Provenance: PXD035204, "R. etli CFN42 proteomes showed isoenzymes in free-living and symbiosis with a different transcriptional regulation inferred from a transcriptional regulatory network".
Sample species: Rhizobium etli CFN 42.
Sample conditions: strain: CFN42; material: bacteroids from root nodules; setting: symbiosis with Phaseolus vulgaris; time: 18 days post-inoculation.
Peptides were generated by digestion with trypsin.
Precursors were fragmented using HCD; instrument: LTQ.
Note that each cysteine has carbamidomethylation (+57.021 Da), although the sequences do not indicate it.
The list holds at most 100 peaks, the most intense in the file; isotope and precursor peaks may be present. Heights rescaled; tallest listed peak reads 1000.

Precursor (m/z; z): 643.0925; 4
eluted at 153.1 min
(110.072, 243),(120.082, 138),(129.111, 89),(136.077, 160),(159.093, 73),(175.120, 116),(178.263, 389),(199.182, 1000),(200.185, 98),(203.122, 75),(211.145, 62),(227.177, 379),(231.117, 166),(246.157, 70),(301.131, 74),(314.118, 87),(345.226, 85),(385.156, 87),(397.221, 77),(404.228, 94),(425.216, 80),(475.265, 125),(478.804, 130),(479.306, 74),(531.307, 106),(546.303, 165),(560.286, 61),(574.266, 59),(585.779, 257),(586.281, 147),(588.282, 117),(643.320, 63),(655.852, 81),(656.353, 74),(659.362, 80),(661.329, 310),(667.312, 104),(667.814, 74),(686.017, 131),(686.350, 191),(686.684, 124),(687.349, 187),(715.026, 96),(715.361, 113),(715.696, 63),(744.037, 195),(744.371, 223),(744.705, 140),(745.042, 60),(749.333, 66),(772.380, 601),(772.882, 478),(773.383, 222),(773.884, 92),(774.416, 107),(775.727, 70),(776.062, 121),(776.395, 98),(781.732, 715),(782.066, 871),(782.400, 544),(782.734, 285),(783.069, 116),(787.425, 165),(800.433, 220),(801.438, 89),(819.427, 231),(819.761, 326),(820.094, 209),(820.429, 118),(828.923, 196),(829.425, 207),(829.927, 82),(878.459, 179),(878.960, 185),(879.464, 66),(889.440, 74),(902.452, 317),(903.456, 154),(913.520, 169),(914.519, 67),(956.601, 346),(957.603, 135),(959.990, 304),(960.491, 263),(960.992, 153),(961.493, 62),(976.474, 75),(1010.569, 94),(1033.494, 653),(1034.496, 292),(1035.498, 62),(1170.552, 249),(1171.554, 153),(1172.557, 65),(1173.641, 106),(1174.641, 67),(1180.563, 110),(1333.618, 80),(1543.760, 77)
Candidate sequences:
#1 LLLSSHYVLPLYHMDQQWVAR [very high, 99%]
Theoretical neutral mass: 2568.3311 Da
Mass error: +3.8 ppm
Matched intensity: 75%
Cleavages seen: 19 of 20
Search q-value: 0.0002
Protein match: Probable peptide ABC transporter, substrate-binding protein (RHE_CH02099, Q2K8F3)
Organism: Rhizobium etli
Neutral mass: 2568.341 Da
Residues whose order the peaks leave open: P10-L11
Explained peaks: y1+ at 175.120, y2+ at 246.157, y3+ at 345.226, y4+ at 531.307, y5+ at 659.362, y6+ at 787.425, y7+ at 902.452, y8+ at 1033.494, y9+ at 1170.552, y9++ at 585.779, y10+ at 1333.618, y10++ at 667.312, y12+ at 1543.760, y12++ at 772.380, y13++ at 828.923, y14++ at 878.459, y15++ at 959.990, y16+++ at 686.017, y17+++ at 715.026, y18+++ at 744.037, y19+++ at 781.732, y20+++ at 819.427, b2+ at 227.177, b8+ at 913.520, a2+ at 199.182, internal-LP at 211.145, internal-HY at 301.131, internal-LSSH at 425.216, immonium H at 110.072, immonium Y at 136.077, immonium W at 159.093, a2+ isotope at 200.185, y9++ isotope at 586.281, y10++ isotope at 667.814, y16+++ isotope at 686.350, y16+++ 2nd isotope at 686.684, y17+++ isotope at 715.361, y17+++ 2nd isotope at 715.696, y18+++ isotope at 744.371, y18+++ 2nd isotope at 744.705, y18+++ 3rd isotope at 745.042, y12++ isotope at 772.882, y12++ 2nd isotope at 773.383, y12++ 3rd isotope at 773.884, y19+++ isotope at 782.066, y19+++ 2nd isotope at 782.400, y19+++ 3rd isotope at 782.734, y20+++ isotope at 819.761, y20+++ 2nd isotope at 820.094, y20+++ 3rd isotope at 820.429, y13++ isotope at 829.425, y13++ 2nd isotope at 829.927, y14++ isotope at 878.960, y14++ 2nd isotope at 879.464, y7+ isotope at 903.456, b8+ isotope at 914.519, y15++ isotope at 960.491, y15++ 2nd isotope at 960.992, y15++ 3rd isotope at 961.493, y8+ isotope at 1034.496, y8+ 2nd isotope at 1035.498, y9+ isotope at 1171.554, y9+ 2nd isotope at 1172.557
Looks chimeric with: EMAAFAQFGSDLDAATQR/3 at m/z 643.63, with y3+ at 404.228, y4+ at 475.265, y5+ at 546.303, y6+ at 661.329, b7+ at 749.333, y7+ at 774.416, y8+ at 889.440, y9+ at 976.474, y11+ at 1180.563